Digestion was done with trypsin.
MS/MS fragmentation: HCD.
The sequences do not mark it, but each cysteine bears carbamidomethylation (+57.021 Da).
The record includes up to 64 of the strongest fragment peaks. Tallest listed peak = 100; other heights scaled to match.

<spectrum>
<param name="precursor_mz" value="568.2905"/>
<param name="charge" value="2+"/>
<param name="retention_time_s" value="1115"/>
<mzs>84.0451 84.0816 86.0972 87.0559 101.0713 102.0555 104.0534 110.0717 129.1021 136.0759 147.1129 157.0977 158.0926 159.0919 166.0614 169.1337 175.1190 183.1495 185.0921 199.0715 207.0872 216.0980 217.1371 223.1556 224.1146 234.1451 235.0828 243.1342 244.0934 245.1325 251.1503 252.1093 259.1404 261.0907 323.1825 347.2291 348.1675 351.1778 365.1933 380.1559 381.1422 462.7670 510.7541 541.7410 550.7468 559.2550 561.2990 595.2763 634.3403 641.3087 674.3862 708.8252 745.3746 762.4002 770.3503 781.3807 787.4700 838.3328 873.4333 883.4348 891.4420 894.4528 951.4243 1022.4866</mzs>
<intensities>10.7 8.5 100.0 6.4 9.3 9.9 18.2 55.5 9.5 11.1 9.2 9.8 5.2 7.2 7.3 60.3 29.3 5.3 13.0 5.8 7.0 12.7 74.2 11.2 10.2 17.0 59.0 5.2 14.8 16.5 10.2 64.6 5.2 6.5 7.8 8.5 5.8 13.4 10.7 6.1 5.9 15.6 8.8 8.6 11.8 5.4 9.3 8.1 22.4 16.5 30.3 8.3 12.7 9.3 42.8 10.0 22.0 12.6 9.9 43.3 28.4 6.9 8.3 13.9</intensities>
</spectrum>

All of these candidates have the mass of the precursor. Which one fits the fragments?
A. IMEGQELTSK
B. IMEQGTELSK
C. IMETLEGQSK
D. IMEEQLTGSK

B, namely IMEQGTELSK. Matched b and y ions per candidate: 7 for A, 9 for B, 6 for C and 6 for D.

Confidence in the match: confident
Fragment matches:
m/z 86.0972: imm(L/I)
m/z 217.1371: a2+
m/z 891.4420: y8+
m/z 634.3403: y6+
m/z 104.0534: imm(M)
m/z 234.1451: y2+
m/z 245.1325: b2+
m/z 1022.4866: y9+
m/z 745.3746: y7-NH3+
m/z 84.0451: imm(E-H2O)
m/z 102.0555: imm(E)
m/z 873.4333: y8-H2O+
m/z 129.1021: y1-H2O+
m/z 101.0713: imm(Q)
m/z 762.4002: y7+
m/z 147.1129: y1+
m/z 84.0816: imm(K-NH3)
m/z 347.2291: y3+
m/z 559.2550: b5+
Likely co-fragmented peptide: NHLEAMYTR, charge 2, m/z 567.77; its peaks: y1+ 175.1190, b2+ 252.1093, b3+ 365.1933, y5+ 641.3087, y6+ 770.3503, y7+ 883.4348